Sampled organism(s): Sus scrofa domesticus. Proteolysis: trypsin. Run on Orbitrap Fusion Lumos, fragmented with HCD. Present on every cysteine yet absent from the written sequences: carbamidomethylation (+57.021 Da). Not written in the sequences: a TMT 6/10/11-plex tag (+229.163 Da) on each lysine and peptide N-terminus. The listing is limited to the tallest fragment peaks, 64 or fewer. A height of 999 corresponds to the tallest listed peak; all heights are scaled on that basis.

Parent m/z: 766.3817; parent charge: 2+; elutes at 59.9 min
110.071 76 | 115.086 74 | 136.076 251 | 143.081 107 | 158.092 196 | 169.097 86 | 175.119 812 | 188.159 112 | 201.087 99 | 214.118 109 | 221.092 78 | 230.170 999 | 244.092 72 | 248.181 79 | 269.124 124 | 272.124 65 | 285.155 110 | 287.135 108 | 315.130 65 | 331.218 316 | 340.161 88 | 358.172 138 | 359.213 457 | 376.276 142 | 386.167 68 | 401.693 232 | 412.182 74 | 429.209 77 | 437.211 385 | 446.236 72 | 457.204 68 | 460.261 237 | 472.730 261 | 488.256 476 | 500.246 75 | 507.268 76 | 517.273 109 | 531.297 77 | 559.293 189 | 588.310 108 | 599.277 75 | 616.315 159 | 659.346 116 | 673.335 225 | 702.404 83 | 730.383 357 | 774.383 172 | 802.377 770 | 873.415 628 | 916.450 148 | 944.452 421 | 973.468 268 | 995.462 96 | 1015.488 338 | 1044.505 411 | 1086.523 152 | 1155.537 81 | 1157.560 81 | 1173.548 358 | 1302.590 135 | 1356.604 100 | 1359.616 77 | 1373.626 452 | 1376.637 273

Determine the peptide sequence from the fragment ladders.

The precursor appears at m/z 766.3817 with charge 2+; its neutral mass is 1530.749 Da.

y ions in order from the C-terminus, measured from water plus a proton (19.018):
y1 175.119: +156.101 = R
y(n) 446.236: +271.117 = a gap consistent with D + R
y(n) 517.273: +71.037 = A
y(n) 588.310: +71.037 = A
y(n) 659.346: +71.036 = A
y(n) 730.383: +71.037 = A
y(n) 916.450: +186.067 = a gap consistent with W, or A + D, or E + G
y(n) 973.468: +57.018 = G
y(n) 1044.505: +71.037 = A
y(n) 1173.548: +129.043 = E
What is left from the last y ion to MH+: 358.21 = E with the terminal +229.16

The b series is read from the N-terminus and starts from a proton (1.007):
b1 359.213: +358.206 = E with the terminal +229.16
b2 488.256: +129.043 = E
b3 559.293: +71.037 = A
b4 616.315: +57.022 = G
b5 673.335: +57.020 = G
b6 802.377: +129.042 = E
b7 873.415: +71.038 = A
b8 944.452: +71.037 = A
b9 1015.488: +71.036 = A
b10 1086.523: +71.035 = A
b11 1157.560: +71.037 = A
From the final b ion to the full peptide (MH+, water subtracted): 356.19 = an unassigned stretch

From b 1157.560, y 175.119 and the neutral mass: 200.08 = a gap consistent with A + E

That gives EEAGGEAAAAA<200.08>R; these steps do not settle the rest.

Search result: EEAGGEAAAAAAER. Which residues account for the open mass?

AE weighs 200.080, for the gap of 200.08.
The whole peptide comes to 1530.748 Da, against 1530.749 measured.

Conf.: 99%
What each peak is: 230.17 whole tag, 175.12 y1, 802.38 b6, 873.42 b7, 488.26 b2, 359.21 b1, 944.45 b8, 1044.51 y12, 1173.55 y13, 730.38 y8, 1015.49 b9, 331.22 a1, 973.47 y11, 460.26 a2, 673.34 b5, 158.09 y1-NH3, 559.29 b3, 774.38 a6, 616.32 b4, 1086.52 b10, 916.45 y10, 358.17 y3-NH3, 659.35 y7, 285.16 AAAA internal, 517.27 y5, 214.12 AAA internal, 588.31 y6, 287.14 y2-NH3, 143.08 AA internal, 201.09 EA internal, 1155.54 y13-H2O, 1157.56 b11, 429.21 y4-NH3, 531.30 a3, 500.25 y5-NH3, 115.09 AA-CO internal, 446.24 y4, 244.09 GGE internal, 315.13 EAGG internal, 272.12 EAA internal